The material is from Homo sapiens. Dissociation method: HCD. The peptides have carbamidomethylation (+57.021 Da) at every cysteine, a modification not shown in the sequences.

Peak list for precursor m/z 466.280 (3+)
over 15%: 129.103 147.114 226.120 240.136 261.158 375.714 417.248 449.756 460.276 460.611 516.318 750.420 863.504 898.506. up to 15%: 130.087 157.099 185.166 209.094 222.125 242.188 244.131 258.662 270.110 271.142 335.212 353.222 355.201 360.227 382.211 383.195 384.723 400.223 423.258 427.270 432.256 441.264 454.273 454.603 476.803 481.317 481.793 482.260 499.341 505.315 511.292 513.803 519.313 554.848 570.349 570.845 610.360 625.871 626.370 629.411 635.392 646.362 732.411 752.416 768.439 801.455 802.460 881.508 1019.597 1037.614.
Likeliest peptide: EKLKPGDLVGVNK (almost certain, 99%)
Modified residues: none; Molecular formula: C62H109N17O19; Calculated mass: 1395.8086 Da; Bonds covered: 10 of 12; Protein's organism: Homo sapiens; Neutral mass: 1395.818 Da; Residues the ladder does not order: E1-K2, G6-D7
Fragment annotation: 147.114 = y1, 261.158 = y2, 360.227 = y3, 417.248 = y4, 516.318 = y5, 258.662 = y5++, 629.411 = y6, 801.455 = y8, 898.506 = y9, 449.756 = y9++, 513.803 = y10++, 570.349 = y11++, 768.439 = b7, 384.723 = b7++, 881.508 = b8, 441.264 = b8++, 1037.614 = b10, 519.313 = b10++, 625.871 = b12++, 129.103 = y1-H2O, 130.087 = y1-NH3, 244.131 = y2-NH3, 400.223 = y4-NH3, 240.136 = b2-H2O, 353.222 = b3-H2O, 481.317 = b4-H2O, 635.392 = b6-H2O, 750.420 = b7-H2O, 375.714 = b7-H2O++, 863.504 = b8-H2O, 432.256 = b8-H2O++, 481.793 = b9-H2O++, 1019.597 = b10-H2O, 460.276 = parent-H2O+++, 460.611 = parent-NH3+++, 157.099 = int. VG, 242.188 = int. KL, 270.110 = int. PGD, 271.142 = int. GVN, 383.195 = int. PGDL, 570.845 = y11++ 13C, 626.370 = b12++ 13C